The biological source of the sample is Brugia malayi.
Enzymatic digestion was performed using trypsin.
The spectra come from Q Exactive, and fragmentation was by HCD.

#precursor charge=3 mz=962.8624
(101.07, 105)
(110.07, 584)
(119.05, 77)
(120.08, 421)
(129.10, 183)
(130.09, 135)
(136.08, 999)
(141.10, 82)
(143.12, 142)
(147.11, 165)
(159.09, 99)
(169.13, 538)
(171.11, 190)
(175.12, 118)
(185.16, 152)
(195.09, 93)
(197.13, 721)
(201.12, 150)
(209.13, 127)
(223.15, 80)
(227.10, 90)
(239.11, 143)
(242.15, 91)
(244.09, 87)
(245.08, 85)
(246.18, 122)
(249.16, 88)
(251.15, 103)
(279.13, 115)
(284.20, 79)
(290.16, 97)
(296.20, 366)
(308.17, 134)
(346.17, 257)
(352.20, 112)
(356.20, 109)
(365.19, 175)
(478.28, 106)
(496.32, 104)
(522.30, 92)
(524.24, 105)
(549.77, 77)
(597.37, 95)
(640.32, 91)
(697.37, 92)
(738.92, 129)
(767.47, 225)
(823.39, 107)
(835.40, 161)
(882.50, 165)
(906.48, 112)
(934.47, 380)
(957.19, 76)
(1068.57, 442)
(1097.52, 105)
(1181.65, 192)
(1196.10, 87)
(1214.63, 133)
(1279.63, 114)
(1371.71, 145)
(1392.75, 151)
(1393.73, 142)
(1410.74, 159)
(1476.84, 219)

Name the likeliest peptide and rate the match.
GLHGINQDVYLSLPVVLGEN[+0.9840]GITHIVK (confidence 99%)

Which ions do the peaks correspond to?
101.07 Imm-Q | 110.07 Imm-H | 129.10 y1-H2O | 130.09 y1-NH3 | 136.08 Imm-Y | 143.12 a2 | 147.11 y1 | 169.13 internal PV-CO | 171.11 b2 | 195.09 internal HG | 197.13 internal PV | 201.12 internal LS | 223.15 internal LH-CO | 239.11 internal TH | 244.09 internal QD | 245.08 internal EN[+0.9840] | 246.18 y2 | 251.15 internal LH | 290.16 b3-H2O | 296.20 internal PVV | 308.17 b3 | 352.20 internal ITH | 365.19 b4 | 478.28 b5 | 496.32 y4 | 597.37 y5 | 640.32 b12-H2O 2+ | 738.92 y14 2+ | 767.47 y7 | 835.40 b8 | 882.50 y8 | 934.47 b9 | 957.19 precursor-NH3 3+ | 1068.57 y10 | 1097.52 b10 | 1181.65 y11 | 1279.63 b12-H2O | 1410.74 b13 | 1476.84 y14

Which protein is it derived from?
L-lactate dehydrogenase (Bma-ldh-1, A0A0I9N7Y1), residues 298 to 324.